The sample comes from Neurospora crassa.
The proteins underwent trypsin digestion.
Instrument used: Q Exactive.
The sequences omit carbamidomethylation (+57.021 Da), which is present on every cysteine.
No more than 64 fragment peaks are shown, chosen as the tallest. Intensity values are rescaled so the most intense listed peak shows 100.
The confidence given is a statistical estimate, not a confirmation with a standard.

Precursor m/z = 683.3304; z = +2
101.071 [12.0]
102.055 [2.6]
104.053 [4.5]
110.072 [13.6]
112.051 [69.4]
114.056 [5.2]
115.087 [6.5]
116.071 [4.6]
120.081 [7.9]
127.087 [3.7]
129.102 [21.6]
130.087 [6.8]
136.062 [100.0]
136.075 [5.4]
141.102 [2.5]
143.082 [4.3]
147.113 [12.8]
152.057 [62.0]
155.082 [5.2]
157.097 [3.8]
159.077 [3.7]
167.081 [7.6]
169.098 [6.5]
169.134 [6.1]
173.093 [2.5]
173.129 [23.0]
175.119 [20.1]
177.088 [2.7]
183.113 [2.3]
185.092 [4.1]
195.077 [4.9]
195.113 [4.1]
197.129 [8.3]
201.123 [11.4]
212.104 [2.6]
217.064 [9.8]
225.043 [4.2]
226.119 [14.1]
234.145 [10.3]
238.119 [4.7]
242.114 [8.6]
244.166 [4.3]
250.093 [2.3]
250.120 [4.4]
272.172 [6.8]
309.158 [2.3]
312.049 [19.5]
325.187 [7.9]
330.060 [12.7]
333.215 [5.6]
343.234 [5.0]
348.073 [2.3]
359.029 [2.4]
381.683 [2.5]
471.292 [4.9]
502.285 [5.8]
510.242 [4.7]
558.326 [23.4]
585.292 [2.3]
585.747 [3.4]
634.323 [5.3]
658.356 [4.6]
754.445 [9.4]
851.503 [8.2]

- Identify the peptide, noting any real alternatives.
  1. TVM(ox)S(ph)PPVPQVSK | 98%

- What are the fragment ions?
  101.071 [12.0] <imm(Q)>
102.055 [2.6] <?>
104.053 [4.5] <imm(M)>
110.072 [13.6] <?>
112.051 [69.4] <?>
114.056 [5.2] <?>
115.087 [6.5] <?>
116.071 [4.6] <?>
120.081 [7.9] <?>
127.087 [3.7] <?>
129.102 [21.6] <y1-H2O>
130.087 [6.8] <y1-NH3>
136.062 [100.0] <?>
136.075 [5.4] <?>
141.102 [2.5] <?>
143.082 [4.3] <?>
147.113 [12.8] <y1>
152.057 [62.0] <?>
155.082 [5.2] <?>
157.097 [3.8] <?>
159.077 [3.7] <?>
167.081 [7.6] <?>
169.098 [6.5] <?>
169.134 [6.1] <?>
173.093 [2.5] <?>
173.129 [23.0] <a2>
175.119 [20.1] <?>
177.088 [2.7] <?>
183.113 [2.3] <b2-H2O>
185.092 [4.1] <?>
195.077 [4.9] <?>
195.113 [4.1] <?>
197.129 [8.3] <?>
201.123 [11.4] <b2>
212.104 [2.6] <?>
217.064 [9.8] <?>
225.043 [4.2] <?>
226.119 [14.1] <?>
234.145 [10.3] <y2>
238.119 [4.7] <?>
242.114 [8.6] <?>
244.166 [4.3] <?>
250.093 [2.3] <?>
250.120 [4.4] <?>
272.172 [6.8] <?>
309.158 [2.3] <?>
312.049 [19.5] <?>
325.187 [7.9] <?>
330.060 [12.7] <?>
333.215 [5.6] <y3>
343.234 [5.0] <?>
348.073 [2.3] <?>
359.029 [2.4] <?>
381.683 [2.5] <?>
471.292 [4.9] <?>
502.285 [5.8] <?>
510.242 [4.7] <?>
558.326 [23.4] <y5>
585.292 [2.3] <?>
585.747 [3.4] <?>
634.323 [5.3] <?>
658.356 [4.6] <?>
754.445 [9.4] <y7>
851.503 [8.2] <y8>

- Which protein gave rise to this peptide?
  Ams2/SPT21 N-terminal domain-containing protein (NCU01461, A3RNI3), residues 563 to 574.